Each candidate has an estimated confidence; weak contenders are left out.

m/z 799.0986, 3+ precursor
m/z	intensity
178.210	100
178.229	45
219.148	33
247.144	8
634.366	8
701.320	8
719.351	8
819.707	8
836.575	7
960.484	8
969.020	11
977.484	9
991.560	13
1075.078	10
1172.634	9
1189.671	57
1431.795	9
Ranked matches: {"FVGGVYGGNIK(+114.04)PTPFLC(+57.02)LTLK": "90%"}
Modifications: a diglycine remnant of ubiquitin on K11 and carbamidomethylation on C17 | Chemical formula: C112H175N27O29S | Theoretical neutral mass: 2394.2770 Da | Precursor error: -1.3 ppm | Intensity explained: 44% | Organism: Homo sapiens
Peak annotations: 634.366 y5; 991.560 y8; 1189.671 y10; 1431.795 y11; 1075.078 y19++; 247.144 b2; 1172.634 y10-NH3; 719.351 b8-H2O; 219.148 a2

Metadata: Material from Homo sapiens was analysed. Experimental condition: strain: HEK293T; material: cells; genotype: mysterin wild type overexpression; extract: K-ε-GG ubiquitin remnant peptide enrichment. Protease for the digest: trypsin. Spectra were acquired by HCD fragmentation; the instrument was Orbitrap Fusion Lumos.